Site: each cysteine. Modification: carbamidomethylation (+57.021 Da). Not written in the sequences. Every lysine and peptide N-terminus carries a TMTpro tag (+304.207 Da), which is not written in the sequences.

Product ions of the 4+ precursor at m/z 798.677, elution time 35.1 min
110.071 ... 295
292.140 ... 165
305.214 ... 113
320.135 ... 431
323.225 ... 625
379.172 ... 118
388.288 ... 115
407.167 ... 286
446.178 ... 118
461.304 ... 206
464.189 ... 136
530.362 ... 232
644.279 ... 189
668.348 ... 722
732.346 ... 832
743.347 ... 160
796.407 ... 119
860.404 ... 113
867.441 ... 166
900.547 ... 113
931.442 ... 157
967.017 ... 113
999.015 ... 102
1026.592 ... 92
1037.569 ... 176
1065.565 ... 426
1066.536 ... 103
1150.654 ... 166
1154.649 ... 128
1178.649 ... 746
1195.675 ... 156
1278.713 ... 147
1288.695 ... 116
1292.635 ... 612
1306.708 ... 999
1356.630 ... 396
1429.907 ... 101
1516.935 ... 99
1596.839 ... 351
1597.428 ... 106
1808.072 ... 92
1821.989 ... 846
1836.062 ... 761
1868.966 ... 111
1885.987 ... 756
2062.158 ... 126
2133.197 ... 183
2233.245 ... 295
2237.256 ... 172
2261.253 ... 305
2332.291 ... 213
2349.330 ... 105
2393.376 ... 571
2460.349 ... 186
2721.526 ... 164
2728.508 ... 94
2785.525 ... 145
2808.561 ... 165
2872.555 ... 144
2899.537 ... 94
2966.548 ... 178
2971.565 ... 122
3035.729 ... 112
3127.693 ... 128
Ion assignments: y6 = 732.346, y7 +Q = 860.404, y8 +A = 931.442, y12 = 1356.630, y14 +PK = 1885.987, y15^2+ +Q(-nh3) = 999.015, b9 = 1195.675, b10 +Q(-nh3) = 1306.708, b12 +PK = 1836.062, b14 +PE = 2062.158, b15 +A = 2133.197, b16 +Q = 2261.253, b17 +A = 2332.291, b18 +Q = 2460.349, y6-CH4SO = 668.348, y7-CH4SO = 796.407, y8-CH4SO = 867.441, y10-CH4SO = 1066.536, y12-CH4SO = 1292.635, y14-CH4SO = 1821.989, y14-NH3 = 1868.966, y15-CH4SO^2+ = 967.017, b8-NH3 = 1065.565, b9-NH3 = 1178.649, b10-H2O = 1288.695, a10 = 1278.713, a12 = 1808.072, a16 = 2233.245, internal HSGP = 379.172, internal PK = 530.362, H immonium = 110.071, cleaved tag = 305.214
Best match: QAHSGPTVLQ(-nh3)PKPEAQAQPQM(ox)QGR (prob. 35%)
Observed mass: 3190.679 Da

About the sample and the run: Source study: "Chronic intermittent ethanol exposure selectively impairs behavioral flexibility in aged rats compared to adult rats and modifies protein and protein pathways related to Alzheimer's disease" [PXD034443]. Derived from Rattus norvegicus. Sample details: material: hippocampus; time: aged (70 weeks old at start); tmt mix: ethanol gavage and water gavage rats; fraction: 8. Digestion was done with trypsin. Acquisition instrument: Q Exactive HF.